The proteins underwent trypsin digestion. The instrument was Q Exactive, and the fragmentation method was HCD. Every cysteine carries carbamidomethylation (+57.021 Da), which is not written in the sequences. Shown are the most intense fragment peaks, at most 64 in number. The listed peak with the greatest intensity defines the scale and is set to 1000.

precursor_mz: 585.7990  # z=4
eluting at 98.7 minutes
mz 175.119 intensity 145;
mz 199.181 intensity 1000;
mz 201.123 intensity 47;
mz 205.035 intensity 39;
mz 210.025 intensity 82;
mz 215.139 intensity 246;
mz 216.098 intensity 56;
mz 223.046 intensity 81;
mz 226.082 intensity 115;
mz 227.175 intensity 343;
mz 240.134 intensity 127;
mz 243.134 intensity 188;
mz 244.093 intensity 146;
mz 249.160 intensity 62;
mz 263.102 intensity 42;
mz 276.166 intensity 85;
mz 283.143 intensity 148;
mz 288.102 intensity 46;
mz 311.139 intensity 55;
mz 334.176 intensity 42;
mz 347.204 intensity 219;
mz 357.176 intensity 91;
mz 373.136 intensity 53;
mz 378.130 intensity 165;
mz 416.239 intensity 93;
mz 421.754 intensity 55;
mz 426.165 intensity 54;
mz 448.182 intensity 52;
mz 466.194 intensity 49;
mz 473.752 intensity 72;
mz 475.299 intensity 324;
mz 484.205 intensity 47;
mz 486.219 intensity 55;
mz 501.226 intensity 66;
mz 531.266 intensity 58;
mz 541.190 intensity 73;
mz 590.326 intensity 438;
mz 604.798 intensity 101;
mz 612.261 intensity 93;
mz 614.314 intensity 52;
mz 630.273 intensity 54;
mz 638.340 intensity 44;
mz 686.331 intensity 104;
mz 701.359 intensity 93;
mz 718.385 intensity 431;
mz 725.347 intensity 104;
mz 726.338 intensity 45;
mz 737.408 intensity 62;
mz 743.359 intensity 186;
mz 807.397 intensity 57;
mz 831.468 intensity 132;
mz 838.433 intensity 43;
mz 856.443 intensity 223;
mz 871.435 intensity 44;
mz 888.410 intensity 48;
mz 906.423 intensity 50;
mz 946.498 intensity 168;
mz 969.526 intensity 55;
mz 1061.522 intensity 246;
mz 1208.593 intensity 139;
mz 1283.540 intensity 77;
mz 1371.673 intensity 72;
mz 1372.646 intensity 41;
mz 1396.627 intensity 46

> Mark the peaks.
- 199.18: a2
- 590.33: y5
- 718.39: y6
- 227.18: b2
- 475.30: y4
- 1061.52: y9
- 215.14: int(LE-CO)
- 856.44: b7
- 347.20: y3
- 243.13: int(LE)
- 946.50: y8
- 378.13: int(FDD)
- 283.14: int(YF-CO)
- 244.09: int(EN)
- 175.12: y1
- 1208.59: y10
- 831.47: y7
- 240.13: y6^3
- 226.08: int(EN-H2O)
- 686.33: y11^2
- 604.80: y10^2
- 416.24: y7^2
- 701.36: y6-NH3
- 357.18: int(LEN)
- 276.17: y2
- 541.19: int(YFDD)
- 473.75: y8^2
- 531.27: y9^2
- 807.40: y13^2
- 216.10: int(EN-CO)
- 486.22: int(LENE)
- 969.53: b8
- 311.14: int(YF)
- 426.17: int(YFD)
- 373.14: int(ENE)
- 871.44: y14^2
- 838.43: b7-H2O
- 263.10: int(FD)

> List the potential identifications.
ILENEKEIYFDDLQDKATR (confident)

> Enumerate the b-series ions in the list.
b2, b7 and b8.

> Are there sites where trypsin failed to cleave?
2 missed: after K6 and K16.